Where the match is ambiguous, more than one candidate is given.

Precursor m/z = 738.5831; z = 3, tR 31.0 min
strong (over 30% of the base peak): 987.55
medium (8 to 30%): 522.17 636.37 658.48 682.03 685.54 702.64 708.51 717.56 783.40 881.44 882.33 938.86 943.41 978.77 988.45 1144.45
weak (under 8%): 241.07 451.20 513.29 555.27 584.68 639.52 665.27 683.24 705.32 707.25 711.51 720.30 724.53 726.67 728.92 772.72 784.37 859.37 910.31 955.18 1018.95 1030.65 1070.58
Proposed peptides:
#1 M(ox)DPDC(cam)SC(cam)STGGSC(cam)TC(cam)AGSC(cam)K	strong, 90%
Share of listed intensity explained: 26%; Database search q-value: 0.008; Precursor neutral mass: 2212.727 Da; Residues the ladder does not order: M1-T9, G10-S12, G17-K20
Explained peaks: 451.20 is y4, 522.17 is y5, 682.03 is y6, 783.40 is y7, 943.41 is y8, 1144.45 is y11, 636.37 is b12(2+), 665.27 is y6-NH3, 555.27 is b10-H2O(2+), 707.25 is b13-H2O(2+), 882.33 is b7 or b16(2+), 784.37 is y7 isotope

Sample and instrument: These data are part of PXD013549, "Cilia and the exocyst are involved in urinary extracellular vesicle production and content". Taxonomy: Canis lupus familiaris. Experimental condition: strain: MDCK; material: extracellular vesicles from conditioned medium; medium: MEM with 5% exosome-depleted FBS; extract: ultracentrifugation pellet, tryptic digest. Digested with trypsin. The peptides were measured on LTQ Orbitrap Elite. Fragments were measured at unit resolution, so match them within 0.5 m/z.